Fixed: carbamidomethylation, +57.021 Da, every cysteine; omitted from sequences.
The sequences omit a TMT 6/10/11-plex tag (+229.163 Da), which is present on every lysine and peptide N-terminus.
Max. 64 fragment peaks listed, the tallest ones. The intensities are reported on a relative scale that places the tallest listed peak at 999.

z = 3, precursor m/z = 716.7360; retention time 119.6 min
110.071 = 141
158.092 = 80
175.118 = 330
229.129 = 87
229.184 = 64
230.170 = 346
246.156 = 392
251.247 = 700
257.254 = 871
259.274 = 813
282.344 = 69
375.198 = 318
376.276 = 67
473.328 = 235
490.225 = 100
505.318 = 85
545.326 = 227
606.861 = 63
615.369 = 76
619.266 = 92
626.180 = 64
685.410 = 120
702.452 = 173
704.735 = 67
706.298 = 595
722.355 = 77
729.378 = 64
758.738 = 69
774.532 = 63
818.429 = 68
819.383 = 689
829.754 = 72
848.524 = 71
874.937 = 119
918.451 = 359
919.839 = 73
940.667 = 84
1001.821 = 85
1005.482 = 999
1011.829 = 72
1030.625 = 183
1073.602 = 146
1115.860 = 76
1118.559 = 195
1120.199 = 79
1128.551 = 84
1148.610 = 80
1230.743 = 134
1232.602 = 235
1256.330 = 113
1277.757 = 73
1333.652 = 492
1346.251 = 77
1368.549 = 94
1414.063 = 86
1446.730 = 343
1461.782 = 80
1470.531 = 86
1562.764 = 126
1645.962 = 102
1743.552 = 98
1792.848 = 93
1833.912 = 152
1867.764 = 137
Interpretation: KDITNLSVISEDEAR [secure]
Elemental formula: C86[13C]8H160N22[15N]2O32
Theoretical neutral mass: 2147.1840 Da
Share of listed intensity explained: 49%
Cleavages seen: 13 of 14
From protein: Protein SSUH2 homolog (MGAL_10B031343, A0A8B6BW57)
Protein positions: 80-94
Order not fixed by the main ion series: K1-D2
Identified fragments: 158.092 (y(1)-NH3+), 175.118 (y(1)+), 229.129 (y(2)-NH3+), 230.170 (tag ion), 246.156 (y(2)+), 375.198 (y(3)+), 490.225 (y(4)+), 619.266 (y(5)+), 702.452 (b(2)+), 706.298 (y(6)+), 819.383 (y(7)+), 918.451 (y(8)+), 1005.482 (y(9)+), 1030.625 (b(5)+), 1118.559 (y(10)+), 1230.743 (b(7)+), 1232.602 (y(11)+), 1333.652 (y(12)+), 1446.730 (y(13)+)

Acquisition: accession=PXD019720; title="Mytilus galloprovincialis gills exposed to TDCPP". The origin of the sample is Mytilus galloprovincialis. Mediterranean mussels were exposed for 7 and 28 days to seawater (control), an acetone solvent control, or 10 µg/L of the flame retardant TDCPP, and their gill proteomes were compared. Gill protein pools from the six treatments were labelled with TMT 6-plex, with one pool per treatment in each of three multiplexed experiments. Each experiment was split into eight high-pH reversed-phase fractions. Enzyme used for proteolysis: trypsin. For these measurements the instrument was LTQ Orbitrap Elite.